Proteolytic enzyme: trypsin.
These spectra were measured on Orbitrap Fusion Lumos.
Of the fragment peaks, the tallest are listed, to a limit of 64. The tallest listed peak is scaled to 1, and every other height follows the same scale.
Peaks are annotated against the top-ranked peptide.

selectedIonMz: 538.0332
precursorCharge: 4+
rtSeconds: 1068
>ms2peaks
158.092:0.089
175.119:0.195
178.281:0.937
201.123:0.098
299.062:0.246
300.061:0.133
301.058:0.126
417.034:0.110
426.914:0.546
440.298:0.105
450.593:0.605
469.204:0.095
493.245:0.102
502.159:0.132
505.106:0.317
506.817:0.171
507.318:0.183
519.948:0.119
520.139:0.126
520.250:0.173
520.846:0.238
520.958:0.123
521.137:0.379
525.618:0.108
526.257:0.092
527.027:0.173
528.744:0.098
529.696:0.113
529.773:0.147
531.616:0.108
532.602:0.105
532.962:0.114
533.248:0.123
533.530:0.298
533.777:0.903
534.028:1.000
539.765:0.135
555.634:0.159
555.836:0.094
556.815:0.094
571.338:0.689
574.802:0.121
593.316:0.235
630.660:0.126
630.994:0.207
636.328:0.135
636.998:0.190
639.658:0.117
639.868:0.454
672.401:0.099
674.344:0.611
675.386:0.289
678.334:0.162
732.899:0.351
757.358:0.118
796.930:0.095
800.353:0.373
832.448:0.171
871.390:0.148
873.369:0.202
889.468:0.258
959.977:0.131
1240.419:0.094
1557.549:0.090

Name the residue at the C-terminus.
Arginine [R].

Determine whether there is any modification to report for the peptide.
No, nothing to report.

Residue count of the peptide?
Its length is 19 residues.

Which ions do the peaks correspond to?
175.119 [y1], 672.401 [y6], 506.817 [y9^2], 571.338 [y10^2], 639.868 [y11^2], 426.914 [y11^3], 675.386 [y12^2], 450.593 [y12^3], 732.899 [y13^2], 796.930 [y14^2], 531.616 [y14^3], 832.448 [y15^2], 889.468 [y16^2], 593.316 [y16^3], 636.328 [y17^3], 674.344 [y18^3], 800.353 [b7], 871.390 [b8], 493.245 [b13^3], 158.092 [y1-NH3], 469.204 [b4-NH3], 533.530 [precursor-H2O^4], 533.777 [precursor-NH3^4], 507.318 [y9^2 13C], 534.028 [precursor-NH3^4 13C]

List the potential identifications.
{"KNENAQDAHEAIRPTSVLR": "almost certain"}

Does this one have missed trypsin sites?
1 skipped, after K1.

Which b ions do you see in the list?
b7, b8 and b13.